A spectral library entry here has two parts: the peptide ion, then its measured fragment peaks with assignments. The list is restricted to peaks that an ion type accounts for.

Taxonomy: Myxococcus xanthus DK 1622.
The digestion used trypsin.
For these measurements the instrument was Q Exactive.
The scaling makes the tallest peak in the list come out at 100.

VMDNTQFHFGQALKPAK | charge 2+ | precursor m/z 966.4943
141.1023 5 internal PA-CO
147.1128 13 y1
169.0973 9 internal PA
200.1391 1 y2-H2O
203.1212 11 a2
218.1505 12 y2
231.1167 4 b2
242.1860 2 internal LK
257.1238 2 internal GQA
297.1913 10 y3-H2O
315.2026 100 y3
331.1245 2 internal DNT
346.1430 2 b3
370.2089 2 internal GQAL
425.2870 2 y4-H2O
443.2991 15 y4
460.1820 2 b4
543.2208 4 b5-H2O
561.2358 1 b5
627.4153 3 y6
671.2817 2 b6-H2O
672.2651 2 b6-NH3
689.2999 2 b6
736.8963 2 y13^2
793.9199 2 y14^2
812.4966 6 y8
836.3619 2 b7
851.4496 1 y15^2
916.9524 2 y16^2
945.4249 2 a8
957.4837 5 p-H2O^2
957.9844 8 p-NH3^2
959.5665 11 y9
973.4088 9 b8
1096.6262 10 y10
1120.4863 8 b9
1243.7069 10 y11
1305.5642 7 b11
1371.7393 2 y12
1372.7312 2 y12+i
1376.6021 13 b12
1489.6797 13 b13
1617.7893 20 b14
Confidence: secure

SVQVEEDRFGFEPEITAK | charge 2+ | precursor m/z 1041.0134
147.1131 38 y1
159.1129 21 a2
187.1077 21 b2
199.1076 5 internal EP-CO
200.1387 12 y2-H2O
218.1504 41 y2
227.1026 31 internal EP
228.1337 11 internal VQ
315.1667 50 b3
319.1977 74 y3
340.1853 17 internal PEI
386.2416 4 a4
414.2310 6 b4
432.2839 27 y4
441.2335 13 internal PEIT
640.3627 4 y6-H2O
658.3771 60 y6
825.3722 5 b14^2
939.4394 4 y16-NH3^2
943.4414 12 b8
947.9511 6 y16^2
991.5129 6 y9
1032.0009 12 p-H2O^2
1090.5155 6 b9
1147.5277 6 b10
1266.6117 5 a11
1294.6298 22 b11
1395.6433 12 a12
1423.6508 100 b12
1538.7234 4 y13
1649.7419 50 b14
1667.7803 6 y14
1762.8101 28 b15
1766.8470 7 y15
1863.8586 13 b16
1934.8871 12 b17
Confidence: secure

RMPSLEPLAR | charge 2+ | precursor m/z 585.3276
84.0451 19 imm E-H2O
86.0971 100 imm L/I
102.0554 29 imm E
104.0534 10 imm M
112.0872 14 imm R-NH3
157.1081 24 y1-H2O
158.0921 13 y1-NH3
167.0813 9 internal PS-H2O
175.1190 70 y1
183.1489 10 internal PL-CO
185.0920 6 internal PS
201.1237 7 internal SL
211.1444 7 internal PL
229.1291 9 y2-NH3
246.1562 6 y2
260.1532 8 a2
271.1229 8 b2-NH3
288.1478 17 b2
406.2096 7 b7^2
439.2662 12 y4-NH3
456.2930 43 y4
576.8146 43 p-NH3^2
686.3624 8 a6
697.3337 7 b6-NH3
714.3602 42 b6
882.5060 38 y8
924.4982 8 b8
967.5458 10 a9
995.5309 14 b9
1013.5422 19 y9
Confidence: secure